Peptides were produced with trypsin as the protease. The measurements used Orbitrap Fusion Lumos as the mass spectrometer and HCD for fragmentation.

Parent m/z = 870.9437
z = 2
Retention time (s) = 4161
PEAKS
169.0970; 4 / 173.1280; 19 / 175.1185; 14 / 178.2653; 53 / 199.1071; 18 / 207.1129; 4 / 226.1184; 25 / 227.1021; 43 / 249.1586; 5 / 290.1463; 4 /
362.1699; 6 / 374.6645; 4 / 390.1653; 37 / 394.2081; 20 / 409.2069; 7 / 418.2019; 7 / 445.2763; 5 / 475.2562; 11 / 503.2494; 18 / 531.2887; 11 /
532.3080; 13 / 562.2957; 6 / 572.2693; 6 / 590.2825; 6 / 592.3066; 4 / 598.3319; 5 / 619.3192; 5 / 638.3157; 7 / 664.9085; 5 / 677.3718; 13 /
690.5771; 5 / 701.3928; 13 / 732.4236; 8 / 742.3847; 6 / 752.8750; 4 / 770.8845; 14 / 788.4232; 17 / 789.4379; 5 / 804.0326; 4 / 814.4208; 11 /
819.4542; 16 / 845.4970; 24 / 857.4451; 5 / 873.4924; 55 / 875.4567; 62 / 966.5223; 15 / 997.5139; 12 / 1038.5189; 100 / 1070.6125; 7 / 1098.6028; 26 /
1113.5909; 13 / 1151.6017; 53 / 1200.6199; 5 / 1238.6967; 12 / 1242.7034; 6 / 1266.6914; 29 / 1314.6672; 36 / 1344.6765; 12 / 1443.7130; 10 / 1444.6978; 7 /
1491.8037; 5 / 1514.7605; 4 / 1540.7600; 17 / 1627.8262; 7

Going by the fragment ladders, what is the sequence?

The neutral mass calculated from the precursor m/z 870.9437 and charge 2+ is 1739.873 Da.

The y series goes from the C-terminus, and its starting value is water plus a proton (19.018):
y1 175.1185: +156.1007 = R
y2 290.1463: +115.0278 = D
y3 418.2019: +128.0556 = Q
y4 531.2887: +113.0868 = L/I
y6 701.3928: +170.1041 = perhaps A + V, or G + L/I (order unknown)
y7 788.4232: +87.0304 = S
y8 875.4567: +87.0335 = S
y9 1038.5189: +163.0622 = Y
y10 1151.6017: +113.0828 = L/I
y11 1314.6672: +163.0655 = Y
y12 1443.7130: +129.0458 = E
y13 1540.7600: +97.0470 = P
From the last y ion up to MH+: 200.12 = perhaps L/I + S, or T + V (order unknown)

These steps get as far as [gap 200.12]PEYLYSS[gap 170.1041]LQDR, leaving the gaps open. Leu and Ile weigh the same, so both are written L.

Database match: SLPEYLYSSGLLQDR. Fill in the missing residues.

200.12 = SL (calculated 200.116)
170.1041 = GL (calculated 170.106)
Total: 1739.873 Da calculated, 1739.873 Da from the precursor.

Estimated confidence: 99%
Ion assignments:
173.1280 a(2)
175.1185 y(1)
290.1463 y(2)
390.1653 PEY internal
409.2069 b(4)-H2O
418.2019 y(3)
503.2494 LPEY internal
531.2887 y(4)
572.2693 b(5)-H2O
590.2825 b(5)
701.3928 y(6)
770.8845 y(13)^2
788.4232 y(7)
857.4451 y(8)-H2O
875.4567 y(8)
1038.5189 y(9)
1151.6017 y(10)
1314.6672 y(11)
1443.7130 y(12)
1540.7600 y(13)